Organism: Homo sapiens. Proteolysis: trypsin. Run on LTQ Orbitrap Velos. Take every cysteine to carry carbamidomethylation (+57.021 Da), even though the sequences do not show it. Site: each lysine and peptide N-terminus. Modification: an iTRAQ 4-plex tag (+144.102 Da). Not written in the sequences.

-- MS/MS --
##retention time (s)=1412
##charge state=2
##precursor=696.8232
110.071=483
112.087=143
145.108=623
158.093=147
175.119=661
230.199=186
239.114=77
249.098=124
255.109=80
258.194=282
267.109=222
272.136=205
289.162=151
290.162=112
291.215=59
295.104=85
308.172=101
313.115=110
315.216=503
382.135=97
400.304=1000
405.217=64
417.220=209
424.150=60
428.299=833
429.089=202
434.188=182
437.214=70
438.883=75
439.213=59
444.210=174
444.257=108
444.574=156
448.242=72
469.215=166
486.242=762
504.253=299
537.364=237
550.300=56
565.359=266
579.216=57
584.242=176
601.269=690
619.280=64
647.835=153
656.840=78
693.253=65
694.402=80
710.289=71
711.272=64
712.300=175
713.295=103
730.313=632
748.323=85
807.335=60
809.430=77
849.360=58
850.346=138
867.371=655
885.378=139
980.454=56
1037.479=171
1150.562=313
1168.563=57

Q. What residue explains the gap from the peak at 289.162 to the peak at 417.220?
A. A residue mass of 128.059, that of glutamine (Q), matches the observed gap of 128.058.

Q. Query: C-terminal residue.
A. R (arginine).

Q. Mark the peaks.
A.
175.12 y1
289.16 y2
417.22 y3
258.19 b1
315.22 b2
428.30 b3
565.36 b4
694.40 b5
809.43 b6
405.22 b6^2+
158.09 y1-NH3
272.14 y2-NH3
486.24 y4-H3PO4
601.27 y5-H3PO4
730.31 y6-H3PO4
867.37 y7-H3PO4
434.19 y7-H3PO4^2+
980.45 y8-H3PO4
1037.48 y9-H3PO4
230.20 a1
400.30 a3
537.36 a4
647.84 precursor-H3PO4^2+
239.11 HE-CO internal
249.10 HE-H2O internal
267.11 HE internal
308.17 GIH internal
382.14 HED internal
437.21 GIHE internal
110.07 H immonium
112.09 R-NH3 immonium
145.11 cleaved tag

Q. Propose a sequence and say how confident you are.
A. LGIHEDS[+79.9663]QNR [very strong]

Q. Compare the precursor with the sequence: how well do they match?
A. The calculated m/z comes out at 696.8231, for an error of +0.1 ppm.

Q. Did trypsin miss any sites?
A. No site was missed.

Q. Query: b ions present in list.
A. b1, b2, b3, b4, b5 and b6.